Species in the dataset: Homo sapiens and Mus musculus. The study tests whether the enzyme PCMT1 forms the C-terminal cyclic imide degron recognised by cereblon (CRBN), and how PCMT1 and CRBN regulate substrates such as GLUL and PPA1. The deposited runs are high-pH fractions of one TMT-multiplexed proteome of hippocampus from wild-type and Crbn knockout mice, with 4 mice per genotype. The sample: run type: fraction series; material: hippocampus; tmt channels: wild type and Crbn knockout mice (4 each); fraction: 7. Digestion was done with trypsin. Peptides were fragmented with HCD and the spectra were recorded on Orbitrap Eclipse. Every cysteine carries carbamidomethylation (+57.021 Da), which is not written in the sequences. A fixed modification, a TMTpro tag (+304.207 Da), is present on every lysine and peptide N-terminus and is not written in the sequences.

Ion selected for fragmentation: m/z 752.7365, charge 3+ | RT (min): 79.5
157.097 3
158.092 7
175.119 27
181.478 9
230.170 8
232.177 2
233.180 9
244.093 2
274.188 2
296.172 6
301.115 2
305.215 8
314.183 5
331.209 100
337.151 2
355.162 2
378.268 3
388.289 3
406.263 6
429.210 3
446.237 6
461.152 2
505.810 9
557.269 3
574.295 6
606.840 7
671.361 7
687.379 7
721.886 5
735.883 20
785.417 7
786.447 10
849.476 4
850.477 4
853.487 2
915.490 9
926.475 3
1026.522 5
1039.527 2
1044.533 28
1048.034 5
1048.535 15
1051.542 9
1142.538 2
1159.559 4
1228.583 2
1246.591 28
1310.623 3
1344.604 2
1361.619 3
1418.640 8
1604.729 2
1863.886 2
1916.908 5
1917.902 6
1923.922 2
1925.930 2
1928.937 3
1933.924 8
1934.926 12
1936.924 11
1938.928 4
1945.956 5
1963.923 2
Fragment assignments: y1 +R (175.12); y2 +V (274.19); y3 +G (331.21); y4 +D (446.24); y5 +Q (574.30); y6 +I (687.38); y7 +V (786.45); y8 +E (915.49); y9 +E (1044.53); y10 +D (1159.56); y11 +S (1246.59); y12 +D (1361.62); y13 +G (1418.64); b1 +T (406.26); b4++ +KGD (505.81); b6++ +SD (606.84); b7++ +E (671.36); b8++ +E (735.88); b9++ +V (785.42); y1-NH3 (158.09); y3-NH3 (314.18); y4-NH3 (429.21); y5-NH3 (557.27); y9-H2O (1026.52); y10-NH3 (1142.54); y11-H2O (1228.58); y12-NH3 (1344.60); a1 (378.27); int(GV) (157.10); int(QD) (244.09); int(QDG) (301.12); int(SDEE) (461.15); whole tag (305.22)
What it could be:
1. TKGDSDEEVIQDGVR, probability 99%
Calculated monoisotopic mass: 2255.1890 Da; Share of listed intensity explained: 69%; Measured neutral mass: 2255.188 Da; Residues the ladder does not order: none